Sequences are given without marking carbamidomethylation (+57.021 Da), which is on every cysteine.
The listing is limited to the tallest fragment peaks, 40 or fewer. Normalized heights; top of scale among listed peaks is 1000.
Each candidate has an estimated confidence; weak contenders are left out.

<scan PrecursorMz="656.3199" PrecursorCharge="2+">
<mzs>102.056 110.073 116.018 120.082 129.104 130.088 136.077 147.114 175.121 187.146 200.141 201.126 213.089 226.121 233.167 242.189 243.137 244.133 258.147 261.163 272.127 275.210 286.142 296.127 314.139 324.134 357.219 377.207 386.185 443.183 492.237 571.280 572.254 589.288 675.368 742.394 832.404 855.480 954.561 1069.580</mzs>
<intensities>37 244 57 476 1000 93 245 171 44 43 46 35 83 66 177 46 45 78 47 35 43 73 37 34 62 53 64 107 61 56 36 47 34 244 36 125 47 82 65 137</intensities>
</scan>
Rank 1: none found
Neutral mass: 1310.625 Da

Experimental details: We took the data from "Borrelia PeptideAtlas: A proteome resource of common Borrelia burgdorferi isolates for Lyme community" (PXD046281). Derived from Borreliella burgdorferi. Sample conditions: strain: B31; time: stationary phase; method: Q Exactive.